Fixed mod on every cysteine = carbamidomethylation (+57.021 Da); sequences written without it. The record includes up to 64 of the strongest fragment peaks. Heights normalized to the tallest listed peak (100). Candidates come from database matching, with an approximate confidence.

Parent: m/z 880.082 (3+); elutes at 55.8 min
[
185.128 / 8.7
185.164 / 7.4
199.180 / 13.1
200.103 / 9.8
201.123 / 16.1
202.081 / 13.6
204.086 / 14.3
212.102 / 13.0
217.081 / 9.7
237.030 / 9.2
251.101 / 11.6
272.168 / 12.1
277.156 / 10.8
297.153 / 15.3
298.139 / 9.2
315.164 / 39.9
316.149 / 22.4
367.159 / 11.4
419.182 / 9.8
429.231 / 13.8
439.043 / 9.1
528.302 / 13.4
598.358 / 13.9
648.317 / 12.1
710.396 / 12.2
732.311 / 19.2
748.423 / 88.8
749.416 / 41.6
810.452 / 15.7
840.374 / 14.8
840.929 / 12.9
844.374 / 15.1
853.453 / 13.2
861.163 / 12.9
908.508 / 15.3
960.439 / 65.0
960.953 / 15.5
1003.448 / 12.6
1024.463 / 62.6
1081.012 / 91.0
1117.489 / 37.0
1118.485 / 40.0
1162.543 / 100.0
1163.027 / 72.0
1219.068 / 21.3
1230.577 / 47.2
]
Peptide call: NSLYLQMNSLRAEDTAVYYCAR
Conf.: 90%
Also possible: none close
Modifications: only the fixed ones
Molecular formula: C113H176N32O37S2
Neutral mass: 2637.224 Da
Order not fixed by the main ion series: N1-S2, M7-E13, T15-V17, Y18-R22
Interpreted peaks: {"y5": 732.311, "y8 +TAV": 1003.448, "y9 +D": 1118.485, "y16(2+)": 960.439, "y17(2+) +Q": 1024.463, "y18(2+) +L": 1081.012, "y19(2+) +Y": 1162.543, "y20(2+) +L": 1219.068, "b2 +NS": 202.081, "b3 +L": 315.164, "b3-H2O": 297.153, "b3-NH3": 298.139, "internal SL": 201.123, "internal DT": 217.081}

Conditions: Sample from Homo sapiens. The sample: material: urine; method: MStern blot, Q Exactive, 75 min gradient, DDA. Proteolysis was carried out with trypsin. The data were collected using HCD fragmentation.